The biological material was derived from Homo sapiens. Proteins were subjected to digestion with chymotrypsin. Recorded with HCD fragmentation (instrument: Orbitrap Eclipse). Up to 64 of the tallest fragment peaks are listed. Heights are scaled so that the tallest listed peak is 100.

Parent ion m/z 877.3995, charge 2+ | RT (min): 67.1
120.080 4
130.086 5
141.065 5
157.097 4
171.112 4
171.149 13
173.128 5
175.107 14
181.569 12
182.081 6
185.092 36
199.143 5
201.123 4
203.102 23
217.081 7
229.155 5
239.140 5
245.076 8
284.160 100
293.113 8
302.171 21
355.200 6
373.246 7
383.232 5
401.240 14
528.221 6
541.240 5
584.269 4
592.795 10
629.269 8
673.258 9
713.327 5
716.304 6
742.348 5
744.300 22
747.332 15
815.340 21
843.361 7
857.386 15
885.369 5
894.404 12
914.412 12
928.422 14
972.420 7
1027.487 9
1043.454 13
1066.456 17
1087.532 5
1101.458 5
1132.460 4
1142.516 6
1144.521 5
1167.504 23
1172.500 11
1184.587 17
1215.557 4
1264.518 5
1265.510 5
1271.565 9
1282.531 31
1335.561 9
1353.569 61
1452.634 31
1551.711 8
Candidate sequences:
- TTVVADTGDFHAIDEY | confident, 99%
Elemental formula: C77H112N18O29; Calculated mass: 1752.7843 Da; Error: +0.1 ppm; Intensity explained: 65%; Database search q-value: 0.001; From protein: Transaldolase (TALDO1, P37837); Protein positions: 22-37; Organism: Homo sapiens; Stretches of unproven order: G8-D9, I13-E15
Interpreted peaks: b3-H2O at 284.160; y12 at 1353.569; b2-H2O at 185.092; y13 at 1452.634; y11 at 1282.531; y10 at 1167.504; b2 at 203.102; b3 at 302.171; y9 at 1066.456; y6 at 747.332; b4 at 401.240; a2 at 175.107; int VV-CO at 171.149; y7 at 894.404; y12-H2O at 1335.561; int DE at 245.076; y14 at 1551.711; y2-H2O at 293.113; int DT at 217.081; a4 at 373.246; y1 at 182.081; int VV at 199.143; y11-H2O at 1264.518; b14-H2O^2+ at 713.327; int TV-CO at 173.128; b11 at 1144.521; b4-H2O at 383.232; int TV at 201.123; int VA at 171.112; b12 at 1215.557; immonium F at 120.080